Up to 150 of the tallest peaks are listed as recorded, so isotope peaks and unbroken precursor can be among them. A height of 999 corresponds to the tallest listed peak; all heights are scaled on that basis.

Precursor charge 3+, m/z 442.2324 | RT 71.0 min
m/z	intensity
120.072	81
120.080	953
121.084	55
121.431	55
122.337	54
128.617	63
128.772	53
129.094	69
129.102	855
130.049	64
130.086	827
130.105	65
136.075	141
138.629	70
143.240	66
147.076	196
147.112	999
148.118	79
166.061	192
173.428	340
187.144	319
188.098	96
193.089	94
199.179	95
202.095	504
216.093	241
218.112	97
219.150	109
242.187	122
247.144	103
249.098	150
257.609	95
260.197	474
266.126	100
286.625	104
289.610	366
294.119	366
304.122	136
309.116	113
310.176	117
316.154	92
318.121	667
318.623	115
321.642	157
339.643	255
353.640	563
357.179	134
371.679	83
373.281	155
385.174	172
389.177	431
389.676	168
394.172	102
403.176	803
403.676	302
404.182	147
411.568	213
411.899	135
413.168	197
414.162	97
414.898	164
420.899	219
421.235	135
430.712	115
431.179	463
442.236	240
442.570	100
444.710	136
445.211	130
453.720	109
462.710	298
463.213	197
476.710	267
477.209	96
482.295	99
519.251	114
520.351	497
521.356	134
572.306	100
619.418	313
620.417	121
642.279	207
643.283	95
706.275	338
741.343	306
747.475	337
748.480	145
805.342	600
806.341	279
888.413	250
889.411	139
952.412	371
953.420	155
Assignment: [Formyl]-HQHM[Oxidation]GAVFLLK, probability 90%
Molecular formula: C60H93N17O15S; Theoretical neutral mass: 1323.6758 Da; Error: -0.3 ppm; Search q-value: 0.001; Source protein: Integrin alpha-3 (Itga3, Q62470); Location: 276-286; Species: Mus musculus; Stretches of unproven order: none
Peak identities: 147.112 is y1, 260.197 is y2, 373.281 is y3, 187.144 is y3++, 520.351 is y4, 619.418 is y5, 747.475 is y7, 166.061 is b1, 294.119 is b2, 431.179 is b3, 216.093 is b3++, 289.610 is b4++, 318.121 is b5++, 706.275 is b6, 353.640 is b6++, 805.342 is b7, 403.176 is b7++, 952.412 is b8, 476.710 is b8++, 129.102 is y1-H2O, 130.086 is y1-NH3, 242.187 is y2-H2O, 413.168 is b3-H2O, 309.116 is b5-H2O++, 642.279 is b6-CH4SO, 741.343 is b7-CH4SO, 394.172 is b7-H2O++, 888.413 is b8-CH4SO, 266.126 is a2, 420.899 is precursor-CH4SO+++, 442.236 is precursor+++, 219.150 is int(VF-CO), 247.144 is int(VF), 120.080 is immonium F, 121.084 is immonium F M+1, 130.105 is y1-H2O M+1, 148.118 is y1 M+1, 318.623 is b5++ M+1, 403.676 is b7++ M+1, 404.182 is b7++ M+2, 421.235 is precursor-CH4SO+++ M+1, 442.570 is precursor+++ M+1, 477.209 is b8++ M+1, 521.356 is y4 M+1, 620.417 is y5 M+1, 643.283 is b6-CH4SO M+1, 748.480 is y7 M+1, 806.341 is b7 M+1, 889.411 is b8-CH4SO M+1, 953.420 is b8 M+1

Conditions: The biological source of the sample is Mus musculus. Protease used: trypsin. Mass spectrometer used: Orbitrap Fusion.